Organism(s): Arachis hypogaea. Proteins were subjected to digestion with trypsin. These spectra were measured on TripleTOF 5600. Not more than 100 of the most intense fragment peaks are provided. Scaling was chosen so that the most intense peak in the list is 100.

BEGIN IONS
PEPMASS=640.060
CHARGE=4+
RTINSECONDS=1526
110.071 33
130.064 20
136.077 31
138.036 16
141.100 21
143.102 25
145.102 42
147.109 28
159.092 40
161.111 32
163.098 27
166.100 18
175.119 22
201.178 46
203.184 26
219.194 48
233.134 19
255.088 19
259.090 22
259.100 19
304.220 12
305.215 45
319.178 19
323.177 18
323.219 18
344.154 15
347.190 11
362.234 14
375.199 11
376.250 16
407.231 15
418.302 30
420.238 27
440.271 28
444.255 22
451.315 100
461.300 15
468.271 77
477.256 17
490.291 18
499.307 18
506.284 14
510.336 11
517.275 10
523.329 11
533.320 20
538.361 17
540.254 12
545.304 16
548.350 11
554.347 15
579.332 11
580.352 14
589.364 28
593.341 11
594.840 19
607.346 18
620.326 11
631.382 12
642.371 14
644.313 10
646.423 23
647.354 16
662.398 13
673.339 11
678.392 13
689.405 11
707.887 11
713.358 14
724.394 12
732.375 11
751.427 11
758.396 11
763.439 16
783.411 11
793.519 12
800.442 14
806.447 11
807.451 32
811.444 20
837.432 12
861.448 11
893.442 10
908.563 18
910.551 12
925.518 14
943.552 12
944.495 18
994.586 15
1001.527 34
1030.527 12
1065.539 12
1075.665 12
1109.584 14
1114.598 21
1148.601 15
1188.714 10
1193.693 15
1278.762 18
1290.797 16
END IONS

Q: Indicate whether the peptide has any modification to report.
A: Yes (an iTRAQ 8-plex tag on the N-terminus, oxidation on M14 and an iTRAQ 8-plex tag on K16).

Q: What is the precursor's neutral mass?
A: 2556.211 Da, found by subtracting 1.00728 from the m/z and multiplying the difference by 4.

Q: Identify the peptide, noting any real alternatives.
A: [+304.2054]-YPIEHGIVSNWDDM[+15.9949]EK[+304.2054] (prob. 0.98)

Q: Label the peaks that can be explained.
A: imm. H = 110.07, imm. Y = 136.08, imm. W = 159.09, whole tag = 305.22, HGIV internal = 407.23, a1 = 440.27, y1 = 451.32, b1 = 468.27, y2 = 580.35, b8 2+ = 607.35, b3 = 678.39, b10 2+ = 707.89, b4 = 807.45, y5-CH4SO = 893.44, b5 = 944.50, b6 = 1001.53, b7 = 1114.60

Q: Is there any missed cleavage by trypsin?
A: No missed sites.

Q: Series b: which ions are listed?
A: b1, b3, b4, b5, b6, b7, b8 and b10.